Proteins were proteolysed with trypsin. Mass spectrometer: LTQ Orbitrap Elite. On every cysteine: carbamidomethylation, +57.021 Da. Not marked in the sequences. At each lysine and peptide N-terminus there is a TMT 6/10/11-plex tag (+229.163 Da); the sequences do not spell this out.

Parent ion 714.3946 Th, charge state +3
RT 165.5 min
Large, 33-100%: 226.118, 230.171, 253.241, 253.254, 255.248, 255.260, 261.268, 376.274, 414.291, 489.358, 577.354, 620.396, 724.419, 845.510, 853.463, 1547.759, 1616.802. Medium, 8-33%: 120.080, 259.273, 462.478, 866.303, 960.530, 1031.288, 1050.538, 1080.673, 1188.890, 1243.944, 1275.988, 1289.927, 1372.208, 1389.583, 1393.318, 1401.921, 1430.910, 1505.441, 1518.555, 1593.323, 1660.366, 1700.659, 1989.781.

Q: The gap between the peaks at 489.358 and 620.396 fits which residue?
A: The difference is 131.038, which corresponds to methionine (M), residue mass 131.040.

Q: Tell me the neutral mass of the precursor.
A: (m/z − 1.00728) × 3 = 2140.162 Da.

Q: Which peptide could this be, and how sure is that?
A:
1. IAYFEQSIDPQMLK	0.99

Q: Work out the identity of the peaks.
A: {"376.27": "y1 +K", "489.36": "y2 +L", "620.40": "y3 +M", "845.51": "y5 +PQ", "960.53": "y6 +D", "414.29": "b2 +IA", "577.35": "b3 +Y", "724.42": "b4 +F", "853.46": "b5 +E", "1050.54": "b7-H2O", "120.08": "immonium F", "230.17": "whole tag"}

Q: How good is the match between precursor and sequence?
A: Expected m/z 714.3954; deviation -1.1 ppm.

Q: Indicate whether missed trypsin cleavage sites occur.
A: No.

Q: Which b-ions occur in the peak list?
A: b2, b3, b4 and b5.

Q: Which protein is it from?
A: Major vault protein (MGAL_10B012467, A0A8B6H6N9), residues 386 to 399; the same sequence is also encoded elsewhere (other genes: 1).